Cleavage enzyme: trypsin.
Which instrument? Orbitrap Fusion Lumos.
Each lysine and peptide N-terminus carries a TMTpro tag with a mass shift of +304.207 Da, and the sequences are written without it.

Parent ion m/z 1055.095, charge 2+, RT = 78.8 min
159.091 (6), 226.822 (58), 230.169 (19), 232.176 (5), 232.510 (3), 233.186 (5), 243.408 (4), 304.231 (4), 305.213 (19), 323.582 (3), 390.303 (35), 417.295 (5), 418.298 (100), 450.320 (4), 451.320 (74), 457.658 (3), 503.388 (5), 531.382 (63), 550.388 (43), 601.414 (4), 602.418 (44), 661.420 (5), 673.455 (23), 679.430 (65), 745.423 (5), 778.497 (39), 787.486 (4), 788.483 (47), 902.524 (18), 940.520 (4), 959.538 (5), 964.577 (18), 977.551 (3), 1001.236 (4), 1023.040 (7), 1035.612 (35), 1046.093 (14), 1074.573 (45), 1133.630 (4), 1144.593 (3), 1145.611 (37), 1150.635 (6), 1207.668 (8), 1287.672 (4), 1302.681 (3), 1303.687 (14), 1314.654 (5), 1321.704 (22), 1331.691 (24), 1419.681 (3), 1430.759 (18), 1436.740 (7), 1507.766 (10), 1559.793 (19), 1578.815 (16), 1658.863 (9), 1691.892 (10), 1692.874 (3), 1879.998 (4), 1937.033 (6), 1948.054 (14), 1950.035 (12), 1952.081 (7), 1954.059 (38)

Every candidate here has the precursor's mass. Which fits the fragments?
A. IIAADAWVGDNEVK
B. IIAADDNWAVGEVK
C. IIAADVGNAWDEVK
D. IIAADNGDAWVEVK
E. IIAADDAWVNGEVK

Answer: D (IIAADNGDAWVEVK).

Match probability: 99%
Labelled peaks:
- 159.09: immonium W
- 305.21: whole tag
- 390.30: a1+
- 418.30: b1+
- 451.32: y1+
- 503.39: a2+
- 531.38: b2+
- 550.39: y2+
- 602.42: b3+
- 661.42: y3-H2O+
- 673.46: b4+
- 679.43: y3+
- 778.50: y4+
- 788.48: b5+
- 902.52: b6+
- 959.54: b7+
- 964.58: y5+
- 1035.61: y6+
- 1046.09: precursor-H2O++
- 1074.57: b8+
- 1145.61: b9+
- 1150.64: y7+
- 1207.67: y8+
- 1303.69: y9-H2O+
- 1314.65: b10-NH3+
- 1321.70: y9+
- 1331.69: b10+
- 1430.76: b11+
- 1436.74: y10+
- 1507.77: y11+
- 1559.79: b12+
- 1578.82: y12+
- 1658.86: b13+
- 1691.89: y13+